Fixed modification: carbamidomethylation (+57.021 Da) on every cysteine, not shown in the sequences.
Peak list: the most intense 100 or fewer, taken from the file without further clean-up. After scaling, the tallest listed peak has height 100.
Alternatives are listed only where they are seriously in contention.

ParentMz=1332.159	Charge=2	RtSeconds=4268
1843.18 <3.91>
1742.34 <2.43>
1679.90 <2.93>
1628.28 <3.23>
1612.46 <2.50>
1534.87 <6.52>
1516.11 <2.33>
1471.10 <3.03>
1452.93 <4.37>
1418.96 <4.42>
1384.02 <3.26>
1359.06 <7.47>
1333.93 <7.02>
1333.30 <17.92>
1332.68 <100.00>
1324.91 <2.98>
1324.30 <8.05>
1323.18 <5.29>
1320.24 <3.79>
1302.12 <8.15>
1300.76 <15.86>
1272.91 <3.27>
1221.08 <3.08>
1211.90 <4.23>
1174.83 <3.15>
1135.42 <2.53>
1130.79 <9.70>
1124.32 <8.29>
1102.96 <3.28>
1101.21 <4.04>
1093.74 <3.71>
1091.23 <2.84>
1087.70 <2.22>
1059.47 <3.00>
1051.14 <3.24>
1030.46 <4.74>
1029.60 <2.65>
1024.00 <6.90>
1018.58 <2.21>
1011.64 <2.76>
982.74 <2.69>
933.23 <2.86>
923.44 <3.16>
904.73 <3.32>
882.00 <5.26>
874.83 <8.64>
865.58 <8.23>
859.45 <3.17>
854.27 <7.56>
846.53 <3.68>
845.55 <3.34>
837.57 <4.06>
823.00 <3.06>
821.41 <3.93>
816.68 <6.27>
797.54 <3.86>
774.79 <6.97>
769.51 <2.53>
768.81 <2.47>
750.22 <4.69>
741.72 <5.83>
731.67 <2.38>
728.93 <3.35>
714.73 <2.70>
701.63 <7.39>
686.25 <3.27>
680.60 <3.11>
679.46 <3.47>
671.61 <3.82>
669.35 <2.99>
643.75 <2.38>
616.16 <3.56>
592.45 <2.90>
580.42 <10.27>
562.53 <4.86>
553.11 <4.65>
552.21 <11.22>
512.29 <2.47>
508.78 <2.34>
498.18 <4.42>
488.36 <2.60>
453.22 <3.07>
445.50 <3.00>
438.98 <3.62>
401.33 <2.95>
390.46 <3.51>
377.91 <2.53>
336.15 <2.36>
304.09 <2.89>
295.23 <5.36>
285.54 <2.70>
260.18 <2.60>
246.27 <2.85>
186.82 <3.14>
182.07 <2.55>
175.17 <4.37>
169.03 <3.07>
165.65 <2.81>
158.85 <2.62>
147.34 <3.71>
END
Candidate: [-17.0265]-QIAM[+15.9949]HVAATNPTALDASGVDQAVVER
Conf.: 99%
Formula: C112H183N33O40S | Share of listed intensity explained: 13% | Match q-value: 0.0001 | Protein match: Elongation factor Ts (tsf, A9W4G4) | Stretches of unproven order: Q1-H5, T9-A13, A16-V19, Q21-R26
Peak identities: 562.53 = b5-H2O, 580.42 = b5, 679.46 = b6, 701.63 = y6, 816.68 = y7, 904.73 = b9-H2O, 1018.58 = b10-H2O, 1130.79 = y11, 1323.18 = precursor-H2O++, 1359.06 = y13, 1418.96 = b14, 1843.18 = y18

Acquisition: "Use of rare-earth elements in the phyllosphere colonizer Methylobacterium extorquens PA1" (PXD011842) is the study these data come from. Sample from Methylorubrum extorquens PA1. The sample: strain: PA1; material: bacterial cells. Proteins were subjected to digestion with trypsin. Instrument: Orbitrap Fusion; fragmentation: HCD. Fragment masses are of low resolution, good to about 0.5 m/z.